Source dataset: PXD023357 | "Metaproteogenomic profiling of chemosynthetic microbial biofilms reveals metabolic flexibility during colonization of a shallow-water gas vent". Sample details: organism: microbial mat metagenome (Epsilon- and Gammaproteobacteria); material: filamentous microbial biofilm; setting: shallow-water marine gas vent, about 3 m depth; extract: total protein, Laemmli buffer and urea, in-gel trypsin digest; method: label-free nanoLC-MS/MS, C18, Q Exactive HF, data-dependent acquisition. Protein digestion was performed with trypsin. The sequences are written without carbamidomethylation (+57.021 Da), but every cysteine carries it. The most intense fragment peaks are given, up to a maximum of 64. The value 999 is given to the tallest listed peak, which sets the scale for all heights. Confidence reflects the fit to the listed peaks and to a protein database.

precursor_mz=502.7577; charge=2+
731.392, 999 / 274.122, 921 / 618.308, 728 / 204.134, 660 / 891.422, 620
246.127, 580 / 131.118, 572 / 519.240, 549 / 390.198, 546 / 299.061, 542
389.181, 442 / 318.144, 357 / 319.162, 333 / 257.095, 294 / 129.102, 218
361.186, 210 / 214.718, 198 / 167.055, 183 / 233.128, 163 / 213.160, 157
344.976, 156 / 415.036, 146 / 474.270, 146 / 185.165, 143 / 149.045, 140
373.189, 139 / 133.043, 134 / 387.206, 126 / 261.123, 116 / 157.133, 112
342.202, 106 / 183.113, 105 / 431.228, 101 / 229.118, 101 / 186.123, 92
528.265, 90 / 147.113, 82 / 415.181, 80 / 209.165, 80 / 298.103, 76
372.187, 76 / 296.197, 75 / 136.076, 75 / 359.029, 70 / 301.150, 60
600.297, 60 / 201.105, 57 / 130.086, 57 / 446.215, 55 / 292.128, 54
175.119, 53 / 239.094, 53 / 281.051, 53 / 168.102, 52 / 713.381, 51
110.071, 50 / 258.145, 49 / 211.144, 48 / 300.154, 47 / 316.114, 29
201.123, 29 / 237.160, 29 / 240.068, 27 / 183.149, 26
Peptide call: ICLVEADGK, 80%; alternatively LCLVEADGK, 20%
Fragment matches (best match): y1-H2O = 129.10, y1-NH3 = 130.09, imm C(cam) = 133.04, y1 = 147.11, int LV-CO = 185.17, y2-H2O = 186.12, int VE-CO = 201.12, y2 = 204.13, int LV = 213.16, int VE = 229.12, a2 = 246.13, b2 = 274.12, int EAD-H2O = 298.10, int VEA = 300.15, y3-H2O = 301.15, int EAD = 316.11, y3 = 319.16, int LVE = 342.20, y4-H2O = 372.19, int CLV = 373.19, b3 = 387.21, y4 = 390.20, int VEAD = 415.18, y8++ = 446.22, y5 = 519.24, y6-H2O = 600.30, y6 = 618.31, y7-H2O = 713.38, y7 = 731.39, y8 = 891.42